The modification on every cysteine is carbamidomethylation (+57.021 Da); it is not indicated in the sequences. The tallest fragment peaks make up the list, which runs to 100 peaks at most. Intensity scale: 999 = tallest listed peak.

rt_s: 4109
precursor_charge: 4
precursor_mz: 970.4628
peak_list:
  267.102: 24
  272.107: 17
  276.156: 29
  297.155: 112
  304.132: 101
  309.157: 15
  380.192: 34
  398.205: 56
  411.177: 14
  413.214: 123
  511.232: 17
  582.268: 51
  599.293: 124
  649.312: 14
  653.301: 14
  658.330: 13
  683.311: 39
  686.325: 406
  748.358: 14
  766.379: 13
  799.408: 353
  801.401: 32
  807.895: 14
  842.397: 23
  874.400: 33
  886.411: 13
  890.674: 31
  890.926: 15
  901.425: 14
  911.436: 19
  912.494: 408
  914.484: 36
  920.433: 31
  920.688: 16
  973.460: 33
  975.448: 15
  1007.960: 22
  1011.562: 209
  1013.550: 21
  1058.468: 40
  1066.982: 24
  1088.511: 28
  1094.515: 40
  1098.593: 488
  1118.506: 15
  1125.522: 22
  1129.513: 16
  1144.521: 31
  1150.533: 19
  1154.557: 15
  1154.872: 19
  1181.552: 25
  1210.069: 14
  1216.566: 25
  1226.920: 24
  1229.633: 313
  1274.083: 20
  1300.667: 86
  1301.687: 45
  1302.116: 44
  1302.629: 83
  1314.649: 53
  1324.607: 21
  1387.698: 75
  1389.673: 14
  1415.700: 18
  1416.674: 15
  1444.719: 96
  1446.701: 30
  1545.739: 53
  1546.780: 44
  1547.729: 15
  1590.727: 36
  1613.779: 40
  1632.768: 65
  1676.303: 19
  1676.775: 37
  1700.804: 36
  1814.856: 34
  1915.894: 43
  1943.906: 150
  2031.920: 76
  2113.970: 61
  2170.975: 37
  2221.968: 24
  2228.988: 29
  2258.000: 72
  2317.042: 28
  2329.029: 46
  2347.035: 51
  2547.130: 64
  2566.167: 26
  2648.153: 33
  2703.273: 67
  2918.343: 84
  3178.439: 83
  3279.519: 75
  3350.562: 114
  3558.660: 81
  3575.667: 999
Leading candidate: AMTPQATGGFSQVGQRPMASNESTGSAMSVLLSWHEK
Confidence: confident, 99%
Modified residues: none; Formula: C164H260N48O55S3; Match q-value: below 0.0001; Protein match: Actin-related protein 2/3 complex subunit 5 (SMACR_09493, A0A8S8Z9M2); Residues: 273-309; Taxon: Sordaria macrospora; Neutral mass: 3877.822 Da
Peak identities: 276.156 -> y2, 297.155 -> int. PQA, 304.132 -> b3, 398.205 -> int. TPQA, 411.177 -> int. SWH, 413.214 -> y3, 511.232 -> b5-H2O, 582.268 -> b6-H2O, 599.293 -> y4, 683.311 -> b7-H2O, 686.325 -> y5, 799.408 -> y6, 807.895 -> y15-H2O++, 901.425 -> y25+++, 912.494 -> y7, 973.460 -> y18-NH3++, 1011.562 -> y8, 1098.593 -> y9, 1229.633 -> y10, 1300.667 -> y11, 1302.116 -> y24++, 1302.629 -> y24++ isotope, 1387.698 -> y12, 1415.700 -> y26++, 1444.719 -> y13, 2228.988 -> b22-H2O, 2317.042 -> b23-NH3, 3279.519 -> y31, 3350.562 -> y32, 3558.660 -> y34-NH3, 3575.667 -> y34

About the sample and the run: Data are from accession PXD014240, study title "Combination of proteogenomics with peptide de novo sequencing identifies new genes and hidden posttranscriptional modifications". The sample is from Sordaria macrospora. Recorded for this sample: strain: R19027 (wild type); genotype: wild type; genome: PRJNA391581; material: mycelium; time: 7 days; medium: BMM liquid medium; method: trypsin digestion, pH 8. The protein sample was treated with trypsin for digestion.